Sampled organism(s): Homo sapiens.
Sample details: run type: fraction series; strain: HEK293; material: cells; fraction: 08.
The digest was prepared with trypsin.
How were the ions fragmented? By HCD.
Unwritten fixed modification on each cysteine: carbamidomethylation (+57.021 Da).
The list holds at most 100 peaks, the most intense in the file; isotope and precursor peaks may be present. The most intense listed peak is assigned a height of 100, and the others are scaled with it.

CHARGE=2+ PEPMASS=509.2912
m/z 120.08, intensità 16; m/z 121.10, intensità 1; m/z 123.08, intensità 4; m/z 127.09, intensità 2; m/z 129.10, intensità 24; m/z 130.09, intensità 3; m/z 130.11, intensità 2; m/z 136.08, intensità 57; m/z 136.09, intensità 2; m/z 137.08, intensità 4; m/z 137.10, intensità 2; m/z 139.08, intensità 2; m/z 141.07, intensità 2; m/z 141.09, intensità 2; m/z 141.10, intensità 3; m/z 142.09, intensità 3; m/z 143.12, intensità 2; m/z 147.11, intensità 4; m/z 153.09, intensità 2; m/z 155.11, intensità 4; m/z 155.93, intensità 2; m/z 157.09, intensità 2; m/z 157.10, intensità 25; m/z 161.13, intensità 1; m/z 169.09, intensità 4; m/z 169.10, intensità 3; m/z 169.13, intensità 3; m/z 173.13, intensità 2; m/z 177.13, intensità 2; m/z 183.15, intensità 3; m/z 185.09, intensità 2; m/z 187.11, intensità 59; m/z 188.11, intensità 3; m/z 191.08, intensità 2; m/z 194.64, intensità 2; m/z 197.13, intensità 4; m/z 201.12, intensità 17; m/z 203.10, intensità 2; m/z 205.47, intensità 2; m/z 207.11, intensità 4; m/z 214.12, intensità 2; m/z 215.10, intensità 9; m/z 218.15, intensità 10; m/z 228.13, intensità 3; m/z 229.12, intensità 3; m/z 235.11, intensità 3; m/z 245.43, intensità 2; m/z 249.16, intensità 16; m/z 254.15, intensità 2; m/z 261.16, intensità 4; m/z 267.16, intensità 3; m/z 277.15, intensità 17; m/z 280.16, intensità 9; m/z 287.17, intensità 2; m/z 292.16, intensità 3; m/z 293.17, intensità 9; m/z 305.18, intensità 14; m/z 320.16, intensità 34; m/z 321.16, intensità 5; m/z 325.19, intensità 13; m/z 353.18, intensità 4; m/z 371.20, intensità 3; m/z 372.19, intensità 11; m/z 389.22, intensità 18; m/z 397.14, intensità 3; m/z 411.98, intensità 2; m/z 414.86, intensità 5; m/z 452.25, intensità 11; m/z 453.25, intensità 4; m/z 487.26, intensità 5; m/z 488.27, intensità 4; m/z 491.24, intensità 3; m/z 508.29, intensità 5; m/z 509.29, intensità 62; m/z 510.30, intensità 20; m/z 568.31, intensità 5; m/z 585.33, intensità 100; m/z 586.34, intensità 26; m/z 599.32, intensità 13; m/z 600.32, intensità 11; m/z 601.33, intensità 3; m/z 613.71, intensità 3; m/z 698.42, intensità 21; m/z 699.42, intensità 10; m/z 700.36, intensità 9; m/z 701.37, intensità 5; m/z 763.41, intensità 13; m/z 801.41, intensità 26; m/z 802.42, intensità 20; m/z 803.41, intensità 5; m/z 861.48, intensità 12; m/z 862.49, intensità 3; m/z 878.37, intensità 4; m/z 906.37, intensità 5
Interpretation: [Carbamyl]-LYLPVQNK
Match probability: 99%
Other contenders: none
Modified residues: carbamylation on the N-terminus | Error: +2.3 ppm | Matched intensity: 49% | Measured neutral mass: 1016.568 Da
Peak labels:
  129.10 a(1)
  130.09 y(1)-NH3
  130.11 a(1) isotope
  136.08 Y immonium
  137.08 Y immonium isotope
  147.11 y(1)
  157.10 b(1)
  169.13 internal-PV-CO
  197.13 internal-PV
  228.13 internal-VQ
  249.16 internal-YL-CO
  261.16 y(2)
  277.15 internal-YL
  292.16 a(2)
  293.17 y(5)^2+
  320.16 b(2)
  321.16 b(2) isotope
  325.19 internal-PVQ
  371.20 y(3)-H2O
  372.19 y(3)-NH3
  389.22 y(3)
  488.27 y(4)
  568.31 y(5)-NH3
  585.33 y(5)
  586.34 y(5) isotope
  698.42 y(6)
  699.42 y(6) isotope
  861.48 y(7)